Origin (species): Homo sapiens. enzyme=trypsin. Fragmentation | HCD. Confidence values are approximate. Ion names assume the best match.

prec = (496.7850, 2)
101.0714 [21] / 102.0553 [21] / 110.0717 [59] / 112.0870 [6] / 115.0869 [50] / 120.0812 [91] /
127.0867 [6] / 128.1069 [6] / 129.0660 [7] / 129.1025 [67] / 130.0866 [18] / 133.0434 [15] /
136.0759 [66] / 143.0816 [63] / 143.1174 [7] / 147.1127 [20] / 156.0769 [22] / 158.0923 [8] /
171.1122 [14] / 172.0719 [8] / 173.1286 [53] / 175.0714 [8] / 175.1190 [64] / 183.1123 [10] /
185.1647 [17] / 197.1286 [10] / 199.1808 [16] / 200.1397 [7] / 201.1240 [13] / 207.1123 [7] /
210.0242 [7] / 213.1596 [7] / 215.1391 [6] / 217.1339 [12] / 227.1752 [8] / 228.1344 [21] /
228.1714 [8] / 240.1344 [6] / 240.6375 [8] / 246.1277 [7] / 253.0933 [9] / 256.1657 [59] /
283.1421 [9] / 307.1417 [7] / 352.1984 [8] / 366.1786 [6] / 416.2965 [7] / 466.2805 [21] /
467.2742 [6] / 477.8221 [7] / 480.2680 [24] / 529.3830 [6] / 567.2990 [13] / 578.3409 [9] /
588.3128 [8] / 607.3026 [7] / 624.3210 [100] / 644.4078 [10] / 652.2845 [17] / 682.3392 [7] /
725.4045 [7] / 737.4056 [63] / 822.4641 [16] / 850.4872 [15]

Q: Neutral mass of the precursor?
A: 991.555 Da, calculated as (m/z − 1.00728) × 2.

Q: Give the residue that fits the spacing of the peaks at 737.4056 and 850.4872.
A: Gap: 113.0816 | Match: leucine or isoleucine (L/I) | Residue mass: 113.0841

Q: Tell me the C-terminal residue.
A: Arginine (R).

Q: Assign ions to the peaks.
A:
m/z 175.1190: y1 +R
m/z 480.2680: y4 +PAH
m/z 240.6375: y4²⁺
m/z 567.2990: y5 +S
m/z 624.3210: y6 +G
m/z 737.4056: y7 +L
m/z 850.4872: y8 +I
m/z 143.0816: b1 +[Carbamyl]-V
m/z 256.1657: b2 +I
m/z 158.0923: y1-NH3
m/z 115.0869: a1
m/z 228.1714: a2
m/z 143.1174: int LG-CO
m/z 171.1122: int LG
m/z 199.1808: int IL-CO
m/z 227.1752: int IL
m/z 110.0717: H immonium
m/z 112.0870: R-NH3 immonium

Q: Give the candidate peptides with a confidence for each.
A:
#1 [Carbamyl]-VILGSPAHR | 0.99

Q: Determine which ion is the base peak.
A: You are looking at y6 at m/z 624.3210, which corresponds to the last 6 residues (GSPAHR), charge 1+.

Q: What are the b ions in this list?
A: b1 and b2.

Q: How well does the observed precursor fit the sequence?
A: The calculated value is m/z 496.7854, and the resulting error is -0.9 ppm.